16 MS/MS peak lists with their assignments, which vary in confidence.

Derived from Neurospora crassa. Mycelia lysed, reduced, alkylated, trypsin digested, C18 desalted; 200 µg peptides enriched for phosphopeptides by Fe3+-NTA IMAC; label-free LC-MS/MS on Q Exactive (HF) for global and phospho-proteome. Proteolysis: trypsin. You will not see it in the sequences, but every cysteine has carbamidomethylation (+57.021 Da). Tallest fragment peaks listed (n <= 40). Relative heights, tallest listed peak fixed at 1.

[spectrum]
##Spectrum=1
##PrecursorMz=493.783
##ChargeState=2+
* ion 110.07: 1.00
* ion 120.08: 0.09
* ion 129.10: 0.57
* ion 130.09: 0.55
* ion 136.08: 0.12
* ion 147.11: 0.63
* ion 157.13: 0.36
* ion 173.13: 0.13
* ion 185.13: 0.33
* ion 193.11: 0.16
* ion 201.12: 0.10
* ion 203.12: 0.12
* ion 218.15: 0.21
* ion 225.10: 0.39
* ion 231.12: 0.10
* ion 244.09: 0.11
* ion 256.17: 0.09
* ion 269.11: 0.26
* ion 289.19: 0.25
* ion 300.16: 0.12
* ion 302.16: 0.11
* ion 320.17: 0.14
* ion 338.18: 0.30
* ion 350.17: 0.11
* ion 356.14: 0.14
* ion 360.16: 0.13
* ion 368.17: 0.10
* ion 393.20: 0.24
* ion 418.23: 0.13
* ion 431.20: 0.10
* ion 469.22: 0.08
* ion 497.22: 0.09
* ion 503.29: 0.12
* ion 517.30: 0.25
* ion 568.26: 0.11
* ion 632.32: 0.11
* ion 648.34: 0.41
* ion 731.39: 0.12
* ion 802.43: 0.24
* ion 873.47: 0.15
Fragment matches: 147.11 y1, 503.29 y4, 632.32 y5, 731.39 y6, 802.43 y7, 873.47 y8, 185.13 b2, 256.17 b3, 129.10 y1-H2O, 130.09 y1-NH3, 393.20 y7-NH3++, 157.13 a2, 300.16 int(AVE)
What it could be:
- IAAVENELK: 90%
Modifications: none; Formula: C43H75N11O15; Backbone bonds with an ion: 6 of 8

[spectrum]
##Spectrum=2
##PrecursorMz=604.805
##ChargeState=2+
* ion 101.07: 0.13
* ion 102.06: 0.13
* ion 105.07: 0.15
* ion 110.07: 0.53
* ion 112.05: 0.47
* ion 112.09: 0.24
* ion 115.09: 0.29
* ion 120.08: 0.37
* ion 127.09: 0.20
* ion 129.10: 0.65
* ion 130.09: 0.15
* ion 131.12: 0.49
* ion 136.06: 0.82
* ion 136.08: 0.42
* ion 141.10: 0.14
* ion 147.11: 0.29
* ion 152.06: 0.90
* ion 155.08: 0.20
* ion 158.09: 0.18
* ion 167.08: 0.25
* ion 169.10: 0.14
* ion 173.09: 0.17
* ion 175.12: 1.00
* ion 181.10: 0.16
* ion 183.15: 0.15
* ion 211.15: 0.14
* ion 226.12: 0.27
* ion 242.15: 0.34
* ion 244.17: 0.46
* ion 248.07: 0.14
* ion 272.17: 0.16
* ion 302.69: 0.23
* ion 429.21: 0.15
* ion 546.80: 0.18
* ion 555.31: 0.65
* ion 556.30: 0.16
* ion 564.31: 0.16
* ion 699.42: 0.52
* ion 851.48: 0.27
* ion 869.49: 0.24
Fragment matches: 175.12 y1, 699.42 y6, 242.15 b2, 158.09 y1-NH3, 869.49 y8-H3PO4, 101.07 imm(Q), 112.09 imm(R-NH3)
What it could be:
- LQS[Phospho]TPSQIVR: 45%
- LQST[Phospho]PSQIVR: 45%

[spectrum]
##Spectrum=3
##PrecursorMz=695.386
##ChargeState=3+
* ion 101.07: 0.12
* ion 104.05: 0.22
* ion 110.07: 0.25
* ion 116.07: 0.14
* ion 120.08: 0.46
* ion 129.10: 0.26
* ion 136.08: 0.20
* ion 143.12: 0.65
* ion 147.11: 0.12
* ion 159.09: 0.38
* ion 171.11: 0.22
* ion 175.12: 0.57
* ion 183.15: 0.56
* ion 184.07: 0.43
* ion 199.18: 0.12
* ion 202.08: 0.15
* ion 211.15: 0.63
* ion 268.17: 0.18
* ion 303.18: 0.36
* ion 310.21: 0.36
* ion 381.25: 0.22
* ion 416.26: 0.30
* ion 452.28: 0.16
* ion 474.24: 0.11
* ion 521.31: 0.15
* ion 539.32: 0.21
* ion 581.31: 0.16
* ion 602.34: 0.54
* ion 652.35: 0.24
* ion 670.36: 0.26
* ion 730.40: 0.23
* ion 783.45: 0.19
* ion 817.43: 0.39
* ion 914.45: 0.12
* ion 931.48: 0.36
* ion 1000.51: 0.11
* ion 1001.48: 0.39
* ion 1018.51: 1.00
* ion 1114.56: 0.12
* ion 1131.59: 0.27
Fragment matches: 175.12 y1, 303.18 y2, 416.26 y3, 602.34 y4, 730.40 y5, 817.43 y6, 931.48 y7, 1018.51 y8, 1131.59 y9, 171.11 b2, 268.17 b3, 381.25 b4, 914.45 y7-NH3, 1001.48 y8-NH3, 1114.56 y9-NH3, 143.12 a2, 183.15 int(LP-CO), 184.07 int(SN-H2O), 202.08 int(SN), 211.15 int(LP), 310.21 int(PLV), 539.32 int(PLVAAS), 101.07 imm(Q), 104.05 imm(M), 159.09 imm(W)
What it could be:
- GLPLVAASMLISNSQWLQR: 99%
Modifications: none; Formula: C93H154N26O26S; Backbone bonds with an ion: 12 of 18

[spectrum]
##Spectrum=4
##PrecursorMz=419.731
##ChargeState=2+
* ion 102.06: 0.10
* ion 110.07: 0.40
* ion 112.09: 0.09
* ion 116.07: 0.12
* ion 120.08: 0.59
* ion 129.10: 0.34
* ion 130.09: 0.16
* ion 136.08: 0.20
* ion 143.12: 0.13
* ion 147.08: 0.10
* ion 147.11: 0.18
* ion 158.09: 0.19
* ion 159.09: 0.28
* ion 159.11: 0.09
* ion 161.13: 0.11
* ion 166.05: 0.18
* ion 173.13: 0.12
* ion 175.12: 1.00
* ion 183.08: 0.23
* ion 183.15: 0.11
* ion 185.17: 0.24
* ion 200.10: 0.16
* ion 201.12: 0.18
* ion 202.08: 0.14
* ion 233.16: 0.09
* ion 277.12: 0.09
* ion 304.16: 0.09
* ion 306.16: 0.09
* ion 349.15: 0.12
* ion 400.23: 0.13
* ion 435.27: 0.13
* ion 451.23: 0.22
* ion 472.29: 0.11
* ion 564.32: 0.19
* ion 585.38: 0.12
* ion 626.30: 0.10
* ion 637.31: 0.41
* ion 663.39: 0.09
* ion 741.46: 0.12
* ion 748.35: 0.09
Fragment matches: 147.11 y1, 626.30 y5, 129.10 y1-H2O, 130.09 y1-NH3, 185.17 a2, 120.08 imm(F)
What it could be:
- VLSNFMK: 65%
- SSVEFLR isolated at M+1: 15%
- something else: 20%

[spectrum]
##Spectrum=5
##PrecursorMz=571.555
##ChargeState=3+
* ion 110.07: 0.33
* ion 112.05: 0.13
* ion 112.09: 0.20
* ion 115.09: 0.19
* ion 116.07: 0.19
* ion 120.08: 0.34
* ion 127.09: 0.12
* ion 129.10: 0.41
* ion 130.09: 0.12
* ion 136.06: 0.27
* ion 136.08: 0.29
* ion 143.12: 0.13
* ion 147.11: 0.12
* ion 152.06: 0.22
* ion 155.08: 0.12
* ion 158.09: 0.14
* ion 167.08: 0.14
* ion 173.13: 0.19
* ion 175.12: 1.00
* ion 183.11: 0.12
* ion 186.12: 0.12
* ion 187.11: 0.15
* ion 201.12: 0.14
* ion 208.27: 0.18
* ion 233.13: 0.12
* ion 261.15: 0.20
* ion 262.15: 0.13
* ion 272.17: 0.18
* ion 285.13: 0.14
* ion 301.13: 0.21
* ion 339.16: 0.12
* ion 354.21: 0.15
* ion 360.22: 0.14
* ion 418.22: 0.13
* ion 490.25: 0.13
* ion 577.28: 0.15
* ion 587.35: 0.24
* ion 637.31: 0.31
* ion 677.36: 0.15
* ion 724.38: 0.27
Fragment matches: 175.12 y1, 637.31 y5, 285.13 b2, 158.09 y1-NH3, 110.07 imm(H), 112.09 imm(R-NH3), 120.08 imm(F), 136.08 imm(Y)
What it could be:
- HFSQT[Phospho]S[Phospho]DLGNYQR: 40%
- HFS[Phospho]QTS[Phospho]DLGNYQR: 35%
- HFS[Phospho]QT[Phospho]SDLGNYQR: 15%

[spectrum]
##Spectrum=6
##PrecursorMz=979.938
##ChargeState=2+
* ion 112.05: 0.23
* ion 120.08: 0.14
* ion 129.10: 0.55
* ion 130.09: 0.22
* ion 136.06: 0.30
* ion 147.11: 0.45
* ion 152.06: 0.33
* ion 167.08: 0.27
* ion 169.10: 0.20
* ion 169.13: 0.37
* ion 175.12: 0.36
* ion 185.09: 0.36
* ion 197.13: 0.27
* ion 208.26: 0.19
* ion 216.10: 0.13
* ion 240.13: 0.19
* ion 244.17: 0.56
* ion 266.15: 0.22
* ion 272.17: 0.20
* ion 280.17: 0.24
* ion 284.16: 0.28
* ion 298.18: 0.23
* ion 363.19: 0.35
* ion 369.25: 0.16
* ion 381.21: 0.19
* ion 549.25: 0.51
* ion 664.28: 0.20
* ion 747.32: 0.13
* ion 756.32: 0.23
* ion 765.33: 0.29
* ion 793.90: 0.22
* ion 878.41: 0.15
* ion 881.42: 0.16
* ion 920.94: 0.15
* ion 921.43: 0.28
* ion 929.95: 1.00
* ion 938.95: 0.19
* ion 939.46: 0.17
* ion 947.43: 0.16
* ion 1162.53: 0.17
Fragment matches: 147.11 y1, 363.19 y3, 549.25 y5, 664.28 y6, 765.33 y7, 878.41 y8, 197.13 b2, 284.16 b3, 129.10 y1-H2O, 130.09 y1-NH3, 747.32 y7-H2O, 947.43 y9-H3PO4, 1162.53 y11-H3PO4, 881.42 y17-H3PO4++, 266.15 b3-H2O, 169.13 a2, 280.17 int(PSL-H2O), 298.18 int(PSL)
What it could be:
- VPSLTNSSQS[Phospho]ITDGESEK: 80%
- VPSLTNSS[Phospho]QSITDGESEK: 15%

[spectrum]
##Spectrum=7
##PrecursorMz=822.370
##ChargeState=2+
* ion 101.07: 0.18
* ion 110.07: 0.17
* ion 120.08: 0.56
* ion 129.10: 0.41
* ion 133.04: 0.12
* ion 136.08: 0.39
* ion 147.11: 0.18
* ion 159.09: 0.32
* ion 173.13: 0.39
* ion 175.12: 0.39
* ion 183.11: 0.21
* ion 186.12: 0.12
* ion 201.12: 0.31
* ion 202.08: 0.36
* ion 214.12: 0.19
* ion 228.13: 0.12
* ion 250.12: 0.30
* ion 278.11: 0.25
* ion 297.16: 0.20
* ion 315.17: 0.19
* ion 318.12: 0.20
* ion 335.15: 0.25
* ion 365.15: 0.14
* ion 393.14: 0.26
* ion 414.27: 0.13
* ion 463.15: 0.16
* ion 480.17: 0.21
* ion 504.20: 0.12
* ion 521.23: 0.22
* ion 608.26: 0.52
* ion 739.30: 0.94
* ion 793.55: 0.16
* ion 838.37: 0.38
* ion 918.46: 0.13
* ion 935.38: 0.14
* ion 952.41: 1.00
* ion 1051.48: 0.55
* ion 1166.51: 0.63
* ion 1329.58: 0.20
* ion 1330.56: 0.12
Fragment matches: 175.12 y1, 335.15 y2, 521.23 y3, 608.26 y4, 739.30 y5, 838.37 y6, 952.41 y7, 1051.48 y8, 1166.51 y9, 1329.58 y10, 201.12 b2, 315.17 b3, 318.12 y2-NH3, 504.20 y3-NH3, 935.38 y7-NH3, 183.11 b2-H2O, 297.16 b3-H2O, 173.13 a2, 186.12 int(VN-CO), 202.08 int(SN), 214.12 int(VN), 250.12 int(NY-CO), 278.11 int(NY), 365.15 int(SNY), 393.14 int(NYD), 480.17 int(SNYD), 133.04 imm(C(cam)), 136.08 imm(Y), 159.09 imm(W)
What it could be:
- ISNYDVNVMSWCR: 99%
Modifications: only the fixed ones; Formula: C70H106N20O22S2; Backbone bonds with an ion: 11 of 12

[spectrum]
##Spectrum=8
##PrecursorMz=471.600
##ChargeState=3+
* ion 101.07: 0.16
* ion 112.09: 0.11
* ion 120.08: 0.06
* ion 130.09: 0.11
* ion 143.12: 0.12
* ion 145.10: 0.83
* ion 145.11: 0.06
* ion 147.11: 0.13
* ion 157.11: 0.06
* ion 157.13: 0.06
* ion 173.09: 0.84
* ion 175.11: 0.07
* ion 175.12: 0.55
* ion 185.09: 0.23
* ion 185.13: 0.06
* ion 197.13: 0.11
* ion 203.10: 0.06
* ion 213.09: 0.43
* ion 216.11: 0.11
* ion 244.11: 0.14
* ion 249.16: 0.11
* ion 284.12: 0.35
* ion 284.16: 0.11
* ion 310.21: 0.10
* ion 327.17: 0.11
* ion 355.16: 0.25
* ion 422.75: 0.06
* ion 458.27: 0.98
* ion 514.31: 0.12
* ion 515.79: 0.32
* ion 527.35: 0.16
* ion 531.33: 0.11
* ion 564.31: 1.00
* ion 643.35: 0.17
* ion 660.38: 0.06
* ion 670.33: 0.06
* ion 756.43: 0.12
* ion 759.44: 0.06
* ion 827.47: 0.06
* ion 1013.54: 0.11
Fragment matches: 175.12 y1, 531.33 y4, 660.38 y5, 422.75 y7++, 458.27 y8++, 515.79 y9++, 564.31 y10++, 173.09 b2, 157.11 y1-H2O, 514.31 y4-NH3, 643.35 y5-NH3, 756.43 y6-NH3, 827.47 y7-NH3, 1013.54 y9-NH3, 145.10 a2, 157.13 int(AI-CO), 185.09 int(PD-CO), 185.13 int(AI), 213.09 int(PD), 284.12 int(PDA), 355.16 int(PDAA), 112.09 imm(R-NH3)
What it could be:
- TAIPDAAIESIRR: 99%
Modifications: none; Formula: C60H105N19O20; Backbone bonds with an ion: 8 of 12

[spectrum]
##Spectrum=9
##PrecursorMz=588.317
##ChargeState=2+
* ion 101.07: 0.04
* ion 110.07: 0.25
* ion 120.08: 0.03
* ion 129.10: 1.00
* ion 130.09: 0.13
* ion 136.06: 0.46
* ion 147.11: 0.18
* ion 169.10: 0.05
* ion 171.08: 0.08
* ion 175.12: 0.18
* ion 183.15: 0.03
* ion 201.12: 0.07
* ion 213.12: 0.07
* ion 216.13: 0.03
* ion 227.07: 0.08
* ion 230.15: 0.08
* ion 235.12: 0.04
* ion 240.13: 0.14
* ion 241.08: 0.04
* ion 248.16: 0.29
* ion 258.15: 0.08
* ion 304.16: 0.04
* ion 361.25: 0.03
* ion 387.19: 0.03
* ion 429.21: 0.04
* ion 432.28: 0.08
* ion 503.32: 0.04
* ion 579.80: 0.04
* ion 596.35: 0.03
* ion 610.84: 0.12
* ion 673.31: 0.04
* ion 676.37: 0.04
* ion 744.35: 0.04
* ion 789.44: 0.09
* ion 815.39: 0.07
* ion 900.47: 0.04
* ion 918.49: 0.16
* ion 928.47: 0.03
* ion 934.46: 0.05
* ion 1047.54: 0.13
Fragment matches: 147.11 y1, 248.16 y2, 361.25 y3, 432.28 y4, 503.32 y5, 789.44 y8, 918.49 y9, 1047.54 y10, 258.15 b2, 387.19 b3, 673.31 b6, 744.35 b7, 815.39 b8, 928.47 b9, 129.10 y1-H2O, 130.09 y1-NH3, 900.47 y9-H2O, 240.13 b2-H2O, 230.15 a2, 579.80 precursor-NH3++, 101.07 imm(Q)
What it could be:
- KEESAQAALTK: 99%
Modifications: none; Formula: C49H86N14O19; Backbone bonds with an ion: 8 of 10

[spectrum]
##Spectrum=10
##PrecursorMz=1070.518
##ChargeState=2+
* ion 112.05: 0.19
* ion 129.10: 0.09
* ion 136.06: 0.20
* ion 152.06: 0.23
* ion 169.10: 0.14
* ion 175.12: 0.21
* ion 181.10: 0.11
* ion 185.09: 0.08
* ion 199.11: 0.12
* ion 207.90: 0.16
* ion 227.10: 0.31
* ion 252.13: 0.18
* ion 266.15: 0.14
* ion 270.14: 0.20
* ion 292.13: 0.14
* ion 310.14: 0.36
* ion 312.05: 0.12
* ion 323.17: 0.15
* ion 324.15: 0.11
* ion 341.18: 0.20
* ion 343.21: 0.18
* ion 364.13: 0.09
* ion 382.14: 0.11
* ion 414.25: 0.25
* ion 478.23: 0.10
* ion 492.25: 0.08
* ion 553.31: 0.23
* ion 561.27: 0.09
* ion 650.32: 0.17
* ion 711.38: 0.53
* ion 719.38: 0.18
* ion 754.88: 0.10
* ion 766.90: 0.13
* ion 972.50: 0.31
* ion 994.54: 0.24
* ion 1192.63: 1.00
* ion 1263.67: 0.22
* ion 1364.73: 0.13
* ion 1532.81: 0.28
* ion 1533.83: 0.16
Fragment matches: 175.12 y1, 343.21 y3, 414.25 y4, 711.38 y7, 994.54 y10, 1192.63 y12, 1263.67 y13, 1364.73 y14, 1532.81 y16, 766.90 y16++, 382.14 b3, 364.13 b3-H2O, 169.10 int(PA), 181.10 int(PT-H2O), 185.09 int(PS), 199.11 int(PT), 227.10 int(PE), 252.13 int(PAT-H2O), 270.14 int(PAT), 324.15 int(PEP), 341.18 int(PATA)
What it could be:
- VTT[Phospho]PEPATAPTPSVPAEAPAR: 70%
- VT[Phospho]TPEPATAPTPSVPAEAPAR: 25%

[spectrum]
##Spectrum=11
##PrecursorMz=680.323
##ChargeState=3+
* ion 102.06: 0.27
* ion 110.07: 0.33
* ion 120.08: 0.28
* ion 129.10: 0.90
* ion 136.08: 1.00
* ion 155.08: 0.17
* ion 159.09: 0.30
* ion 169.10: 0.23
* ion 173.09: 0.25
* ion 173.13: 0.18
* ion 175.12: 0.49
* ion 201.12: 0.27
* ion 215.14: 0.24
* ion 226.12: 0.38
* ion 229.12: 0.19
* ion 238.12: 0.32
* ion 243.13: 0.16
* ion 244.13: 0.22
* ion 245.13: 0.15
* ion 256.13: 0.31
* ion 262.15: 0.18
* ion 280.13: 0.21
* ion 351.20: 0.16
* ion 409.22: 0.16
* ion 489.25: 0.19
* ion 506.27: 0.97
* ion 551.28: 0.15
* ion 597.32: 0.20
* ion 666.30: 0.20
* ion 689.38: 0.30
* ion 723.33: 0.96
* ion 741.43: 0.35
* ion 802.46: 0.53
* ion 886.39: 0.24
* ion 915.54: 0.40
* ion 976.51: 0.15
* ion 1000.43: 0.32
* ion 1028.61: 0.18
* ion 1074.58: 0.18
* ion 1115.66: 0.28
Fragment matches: 175.12 y1, 262.15 y2, 409.22 y3, 506.27 y4, 666.30 y5, 723.33 y6, 886.39 y7, 1000.43 y8, 489.25 y4-NH3, 280.13 b3-H2O, 551.28 b6-H2O, 102.06 a1, 173.09 a2, 169.10 int(AP), 173.13 int(SI-CO), 201.12 int(SI), 215.14 int(EL-CO), 229.12 int(VE), 238.12 int(PAS-H2O), 243.13 int(EL), 245.13 int(PF), 256.13 int(PAS), 597.32 int(PASIVE), 120.08 imm(F), 136.08 imm(Y)
What it could be:
- EAPASIVELENYGCPFSR: 90%
Modifications: only the fixed ones; Formula: C89H135N23O30S; Backbone bonds with an ion: 8 of 17

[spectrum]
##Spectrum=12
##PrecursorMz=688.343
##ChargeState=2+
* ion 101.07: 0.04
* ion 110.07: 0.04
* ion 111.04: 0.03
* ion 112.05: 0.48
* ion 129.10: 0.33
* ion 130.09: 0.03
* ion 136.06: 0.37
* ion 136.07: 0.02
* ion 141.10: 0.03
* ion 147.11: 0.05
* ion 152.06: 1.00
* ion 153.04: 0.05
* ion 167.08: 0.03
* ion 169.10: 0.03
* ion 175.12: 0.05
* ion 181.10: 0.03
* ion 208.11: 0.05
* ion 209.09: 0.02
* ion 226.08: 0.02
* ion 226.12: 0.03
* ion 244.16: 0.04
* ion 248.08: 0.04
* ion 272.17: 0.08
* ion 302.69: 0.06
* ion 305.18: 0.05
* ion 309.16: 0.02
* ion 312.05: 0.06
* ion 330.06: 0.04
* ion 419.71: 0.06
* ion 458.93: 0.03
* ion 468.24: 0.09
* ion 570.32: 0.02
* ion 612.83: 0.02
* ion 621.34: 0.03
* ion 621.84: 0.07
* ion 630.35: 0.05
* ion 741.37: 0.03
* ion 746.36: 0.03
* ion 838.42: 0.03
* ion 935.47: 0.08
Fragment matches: 147.11 y1, 305.18 y3, 226.12 b2, 129.10 y1-H2O, 130.09 y1-NH3, 208.11 b2-H2O, 209.09 b2-NH3, 101.07 a1
What it could be:
- QPQRPSS[Phospho]PLGTK: 70%
- QPQRPS[Phospho]SPLGTK: 15%

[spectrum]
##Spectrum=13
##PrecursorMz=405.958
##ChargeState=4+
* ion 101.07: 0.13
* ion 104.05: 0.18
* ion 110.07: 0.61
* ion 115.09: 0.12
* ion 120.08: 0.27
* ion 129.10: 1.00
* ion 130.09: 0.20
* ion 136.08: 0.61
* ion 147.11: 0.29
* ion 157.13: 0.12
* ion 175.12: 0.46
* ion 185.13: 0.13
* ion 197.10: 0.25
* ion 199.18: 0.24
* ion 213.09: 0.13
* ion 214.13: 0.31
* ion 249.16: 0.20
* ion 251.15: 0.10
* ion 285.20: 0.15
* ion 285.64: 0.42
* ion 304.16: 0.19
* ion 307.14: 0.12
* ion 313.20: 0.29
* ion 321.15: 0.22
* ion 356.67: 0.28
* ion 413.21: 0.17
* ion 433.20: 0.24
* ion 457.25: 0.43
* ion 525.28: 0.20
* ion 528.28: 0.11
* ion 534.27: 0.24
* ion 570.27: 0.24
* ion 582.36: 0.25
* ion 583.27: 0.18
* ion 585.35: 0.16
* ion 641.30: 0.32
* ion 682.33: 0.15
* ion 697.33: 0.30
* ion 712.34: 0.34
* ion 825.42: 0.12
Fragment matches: 175.12 y1, 304.16 y2, 433.20 y3, 570.27 y4, 285.64 y4++, 641.30 y5, 321.15 y5++, 712.34 y6, 356.67 y6++, 825.42 y7, 413.21 y7++, 214.13 b2, 313.20 b3, 525.28 b5, 697.33 b7, 197.10 b2-NH3, 285.20 a3, 157.13 int(IA-CO), 185.13 int(IA), 213.09 int(PD), 110.07 imm(H)
What it could be:
- GRVPDDGVIAAHEER: 99%
Modifications: none; Formula: C67H109N23O24; Backbone bonds with an ion: 11 of 14

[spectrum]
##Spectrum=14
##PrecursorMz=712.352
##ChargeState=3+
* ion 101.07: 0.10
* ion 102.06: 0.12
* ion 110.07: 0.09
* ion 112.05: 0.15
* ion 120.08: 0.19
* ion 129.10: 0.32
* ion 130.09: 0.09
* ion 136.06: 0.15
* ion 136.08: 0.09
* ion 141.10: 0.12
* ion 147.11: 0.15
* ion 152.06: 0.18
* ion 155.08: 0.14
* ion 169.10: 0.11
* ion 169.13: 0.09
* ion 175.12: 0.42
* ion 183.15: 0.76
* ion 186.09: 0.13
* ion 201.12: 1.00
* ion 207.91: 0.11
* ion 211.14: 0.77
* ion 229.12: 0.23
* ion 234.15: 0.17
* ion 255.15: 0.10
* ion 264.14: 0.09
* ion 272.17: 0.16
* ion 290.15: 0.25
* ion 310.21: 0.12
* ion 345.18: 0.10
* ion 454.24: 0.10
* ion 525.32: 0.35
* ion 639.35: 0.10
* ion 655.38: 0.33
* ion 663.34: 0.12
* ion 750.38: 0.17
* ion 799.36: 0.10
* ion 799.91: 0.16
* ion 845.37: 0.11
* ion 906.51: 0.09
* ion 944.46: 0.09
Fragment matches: 147.11 y1, 234.15 y2, 655.38 y6, 799.36 y15++, 229.12 b2, 129.10 y1-H2O, 130.09 y1-NH3, 345.18 y3-NH3, 663.34 y13-H3PO4++, 750.38 y15-H3PO4++, 799.91 y16-H3PO4++, 201.12 a2, 310.21 int(PLV), 101.07 imm(Q)
What it could be:
- DIPLVSSSSSSRPS[Phospho]PPVQSK: 50%
- DIPLVSSS[Phospho]SSSRPSPPVQSK: 10%
- DIPLVSSSS[Phospho]SSRPSPPVQSK: 10%
- DIPLVSSSSSS[Phospho]RPSPPVQSK: 10%
- something else: 20%

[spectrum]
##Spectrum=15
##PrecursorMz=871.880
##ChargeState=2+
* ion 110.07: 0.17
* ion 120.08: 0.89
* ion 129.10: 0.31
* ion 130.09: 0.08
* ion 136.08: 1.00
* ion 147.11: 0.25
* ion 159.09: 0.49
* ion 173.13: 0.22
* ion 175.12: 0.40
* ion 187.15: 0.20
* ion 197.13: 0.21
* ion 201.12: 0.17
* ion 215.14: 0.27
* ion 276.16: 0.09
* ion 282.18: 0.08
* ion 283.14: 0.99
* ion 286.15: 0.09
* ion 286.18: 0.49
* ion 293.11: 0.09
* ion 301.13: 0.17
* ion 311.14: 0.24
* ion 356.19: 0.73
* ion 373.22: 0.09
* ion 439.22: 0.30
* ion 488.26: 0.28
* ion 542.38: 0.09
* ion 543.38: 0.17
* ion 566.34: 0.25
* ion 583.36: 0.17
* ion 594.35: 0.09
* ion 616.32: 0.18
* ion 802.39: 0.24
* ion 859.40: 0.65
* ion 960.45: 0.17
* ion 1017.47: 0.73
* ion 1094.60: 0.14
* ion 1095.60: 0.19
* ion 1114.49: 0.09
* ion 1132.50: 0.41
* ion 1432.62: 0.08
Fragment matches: 175.12 y1, 488.26 y4, 616.32 y5, 802.39 y7, 859.40 y8, 960.45 y9, 1017.47 y10, 1132.50 y11, 1432.62 y14, 311.14 b2, 286.15 y2-NH3, 1114.49 y11-H2O, 283.14 a2, 301.13 int(GGW), 120.08 imm(F), 136.08 imm(Y), 159.09 imm(W)
What it could be:
- FYGGWDGTGGEQGQQR: 99%
Modifications: none; Formula: C75H103N23O26; Backbone bonds with an ion: 9 of 15

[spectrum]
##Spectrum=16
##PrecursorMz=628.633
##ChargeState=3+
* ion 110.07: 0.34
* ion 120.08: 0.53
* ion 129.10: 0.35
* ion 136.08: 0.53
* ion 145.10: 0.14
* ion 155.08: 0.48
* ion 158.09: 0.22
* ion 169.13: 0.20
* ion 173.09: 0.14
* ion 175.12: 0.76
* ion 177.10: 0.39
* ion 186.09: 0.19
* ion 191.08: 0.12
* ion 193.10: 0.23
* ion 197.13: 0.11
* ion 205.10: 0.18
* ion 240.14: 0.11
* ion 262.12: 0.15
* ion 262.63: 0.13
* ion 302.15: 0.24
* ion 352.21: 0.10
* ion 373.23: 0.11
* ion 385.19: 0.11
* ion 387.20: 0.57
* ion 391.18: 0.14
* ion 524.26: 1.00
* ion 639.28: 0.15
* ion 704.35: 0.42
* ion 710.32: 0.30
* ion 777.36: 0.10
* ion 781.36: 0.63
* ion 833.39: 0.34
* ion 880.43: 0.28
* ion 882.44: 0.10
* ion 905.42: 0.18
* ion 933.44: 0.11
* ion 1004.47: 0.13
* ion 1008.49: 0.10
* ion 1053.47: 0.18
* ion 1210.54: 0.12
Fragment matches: 175.12 y1, 387.20 y3, 524.26 y4, 262.63 y4++, 639.28 y5, 710.32 y6, 781.36 y7, 391.18 y7++, 880.43 y8, 1008.49 y10, 1210.54 y12, 197.13 b2, 933.44 b10, 1004.47 b11, 158.09 y1-NH3, 169.13 a2, 145.10 int(TA-CO), 155.08 int(PG), 173.09 int(TA), 177.10 int(GF-CO), 205.10 int(GF), 302.15 int(PGF), 110.07 imm(H), 120.08 imm(F)
What it could be:
- VPGFTATSDGAVAADHPDR: 99%
Modifications: none; Formula: C80H122N24O29; Backbone bonds with an ion: 11 of 18